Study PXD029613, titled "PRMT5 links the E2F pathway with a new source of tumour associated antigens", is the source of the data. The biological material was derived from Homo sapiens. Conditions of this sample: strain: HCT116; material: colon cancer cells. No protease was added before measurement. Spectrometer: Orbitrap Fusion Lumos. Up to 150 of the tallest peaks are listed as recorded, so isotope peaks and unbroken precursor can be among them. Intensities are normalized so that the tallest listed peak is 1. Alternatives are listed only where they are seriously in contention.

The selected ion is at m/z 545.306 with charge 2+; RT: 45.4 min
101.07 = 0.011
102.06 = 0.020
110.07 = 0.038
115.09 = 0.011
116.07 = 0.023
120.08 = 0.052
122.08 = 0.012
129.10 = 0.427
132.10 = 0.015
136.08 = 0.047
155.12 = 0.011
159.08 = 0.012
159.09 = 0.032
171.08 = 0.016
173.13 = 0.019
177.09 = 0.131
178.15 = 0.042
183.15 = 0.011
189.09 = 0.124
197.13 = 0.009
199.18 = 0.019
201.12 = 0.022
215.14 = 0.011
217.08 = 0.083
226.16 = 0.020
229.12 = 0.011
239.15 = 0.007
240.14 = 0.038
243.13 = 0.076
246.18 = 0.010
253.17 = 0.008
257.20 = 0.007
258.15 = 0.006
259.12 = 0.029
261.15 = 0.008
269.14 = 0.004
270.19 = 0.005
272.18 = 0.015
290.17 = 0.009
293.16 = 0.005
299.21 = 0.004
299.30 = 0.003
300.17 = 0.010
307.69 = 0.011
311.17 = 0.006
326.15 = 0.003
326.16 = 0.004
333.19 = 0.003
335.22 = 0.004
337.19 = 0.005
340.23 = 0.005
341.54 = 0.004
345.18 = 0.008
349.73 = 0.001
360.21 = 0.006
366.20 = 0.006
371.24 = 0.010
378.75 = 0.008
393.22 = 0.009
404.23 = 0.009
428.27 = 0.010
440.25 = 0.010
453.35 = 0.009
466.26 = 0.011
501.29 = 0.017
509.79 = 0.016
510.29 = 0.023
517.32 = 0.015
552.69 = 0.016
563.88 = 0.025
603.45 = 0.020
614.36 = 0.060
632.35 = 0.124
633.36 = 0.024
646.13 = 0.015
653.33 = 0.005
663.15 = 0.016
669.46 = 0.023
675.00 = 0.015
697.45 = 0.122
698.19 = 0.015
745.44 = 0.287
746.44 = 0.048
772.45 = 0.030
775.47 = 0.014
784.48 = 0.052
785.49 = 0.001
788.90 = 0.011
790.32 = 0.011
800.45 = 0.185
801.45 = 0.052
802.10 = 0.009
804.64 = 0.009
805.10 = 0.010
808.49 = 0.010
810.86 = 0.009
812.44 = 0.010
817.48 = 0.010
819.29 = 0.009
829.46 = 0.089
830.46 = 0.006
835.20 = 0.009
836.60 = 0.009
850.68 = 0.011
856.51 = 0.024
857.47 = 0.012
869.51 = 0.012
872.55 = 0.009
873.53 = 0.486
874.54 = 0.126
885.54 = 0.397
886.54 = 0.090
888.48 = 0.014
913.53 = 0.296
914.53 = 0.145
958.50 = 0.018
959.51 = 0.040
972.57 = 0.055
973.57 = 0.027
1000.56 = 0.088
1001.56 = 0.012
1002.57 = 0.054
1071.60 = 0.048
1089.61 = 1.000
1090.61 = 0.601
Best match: SEKLRWISA
Reliability: 99%
Modifications: none
Elemental formula: C49H80N14O14
Explained intensity: 71%
Cleavages seen: 8 of 8
Species: Homo sapiens
Order taken from the database: none
Fragment matches:
102.06,imm E
159.08,y2-H2O
159.09,imm W
177.09,y2
189.09,a2
217.08,b2
290.17,y3
307.69,b5^2+
345.18,b3
428.27,y7-H2O^2+
440.25,b4-H2O
614.36,b5
632.35,y5
633.36,y5 13C
745.44,y6
746.44,y6 13C
772.45,a6
800.45,b6
801.45,b6 13C
856.51,y7-NH3
873.53,y7
874.54,y7 13C
885.54,a7
886.54,a7 13C
913.53,b7
914.53,b7 13C
972.57,a8
973.57,a8 13C
1000.56,b8
1001.56,b8 13C
1002.57,y8
1089.61,parent
1090.61,parent 13C